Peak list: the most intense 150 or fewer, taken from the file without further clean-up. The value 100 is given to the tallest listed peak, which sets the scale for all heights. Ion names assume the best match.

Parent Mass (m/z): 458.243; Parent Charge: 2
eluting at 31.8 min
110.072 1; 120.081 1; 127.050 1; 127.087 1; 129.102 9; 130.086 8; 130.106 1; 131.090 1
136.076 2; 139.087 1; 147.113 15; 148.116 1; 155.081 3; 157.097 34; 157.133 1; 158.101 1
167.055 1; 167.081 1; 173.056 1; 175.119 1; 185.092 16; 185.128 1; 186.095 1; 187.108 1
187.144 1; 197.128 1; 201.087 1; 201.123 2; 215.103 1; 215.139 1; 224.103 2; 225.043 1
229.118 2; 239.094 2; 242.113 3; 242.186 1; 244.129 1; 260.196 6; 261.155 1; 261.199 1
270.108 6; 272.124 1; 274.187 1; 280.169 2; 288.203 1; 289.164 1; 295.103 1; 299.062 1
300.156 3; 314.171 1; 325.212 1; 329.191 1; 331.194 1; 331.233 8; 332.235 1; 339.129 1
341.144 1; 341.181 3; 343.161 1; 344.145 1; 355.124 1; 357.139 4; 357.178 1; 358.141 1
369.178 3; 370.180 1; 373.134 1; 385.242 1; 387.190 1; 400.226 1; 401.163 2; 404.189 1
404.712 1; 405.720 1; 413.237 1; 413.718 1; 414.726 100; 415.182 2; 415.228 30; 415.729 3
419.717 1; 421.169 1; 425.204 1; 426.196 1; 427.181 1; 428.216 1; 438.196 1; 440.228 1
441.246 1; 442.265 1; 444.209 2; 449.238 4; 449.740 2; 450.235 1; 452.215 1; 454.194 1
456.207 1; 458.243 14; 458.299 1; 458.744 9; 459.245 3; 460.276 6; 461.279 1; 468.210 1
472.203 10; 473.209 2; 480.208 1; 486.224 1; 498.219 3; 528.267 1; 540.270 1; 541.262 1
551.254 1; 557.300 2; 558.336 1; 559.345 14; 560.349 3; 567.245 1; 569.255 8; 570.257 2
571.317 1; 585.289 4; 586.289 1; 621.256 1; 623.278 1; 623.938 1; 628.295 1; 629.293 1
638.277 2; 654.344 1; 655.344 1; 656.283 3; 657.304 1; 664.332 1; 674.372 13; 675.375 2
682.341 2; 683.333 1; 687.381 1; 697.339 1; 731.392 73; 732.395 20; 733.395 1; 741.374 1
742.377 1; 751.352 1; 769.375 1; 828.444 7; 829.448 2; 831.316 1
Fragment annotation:
414.726,y8++
731.392,y7+
157.097,a2+
415.228,y8++ isotope
732.395,y7+ isotope
185.092,b2+
147.113,y1+
458.243,p++
559.345,y5+
674.372,y6+
458.744,p++ isotope
129.102,y1-H2O+
331.233,y3+
130.086,y1-NH3+
569.255,int(PGDVEA)
828.444,y8+
260.196,y2+
270.108,int(PGD)
460.276,y4+
449.238,p-H2O++
357.139,b4+
459.245,p++ 2nd isotope
155.081,int(PG)
656.283,b7+
369.178,int(PGDV)
498.219,int(PGDVE)
560.349,y5+ isotope
300.156,int(VEA)
415.729,y8++ 2nd isotope
242.113,b3+
638.277,b7-H2O+
224.103,b3-H2O+
675.375,y6+ isotope
229.118,int(VE)
201.123,int(VE-CO)
449.740,p-H2O++ isotope
829.448,y8+ isotope
415.182,int(DVEA)
570.257,int(PGDVEA) isotope
401.163,int(GDVE)
158.101,a2+ isotope
272.124,int(GDV)
741.374,a8+
442.265,y4-H2O+
344.145,int(DVE)
242.186,y2-H2O+
157.133,int(AI-CO)
733.395,y7+ 2nd isotope
127.087,int(PG-CO)
339.129,b4-H2O+
405.720,y8-H2O++
428.216,a5+
456.207,b5+
413.237,int(VEAI)
186.095,b2+ isotope
187.108,int(DV-CO)
742.377,a8+ isotope
314.171,int(EAI)
332.235,y3+ isotope
201.087,int(EA)
461.279,y4+ isotope
215.103,int(DV)
769.375,b8+
628.295,a7+
438.196,b5-H2O+
167.081,b2-H2O+
185.128,int(AI)
567.245,b6-H2O+
358.141,b4+ isotope
130.106,y1-H2O+ isotope
370.180,int(PGDV) isotope
629.293,a7+ isotope
148.116,y1+ isotope
131.090,y1-NH3+ isotope
261.199,y2+ isotope
173.056,int(GD)
Best hit: SPGDVEAIK (almost certain, 99%)
Modified residues: none
Molecular formula: C39H66N10O15
Backbone bonds with an ion: 8 of 8

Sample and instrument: The biological material was derived from Homo sapiens. The technique used to fragment the peptides was HCD.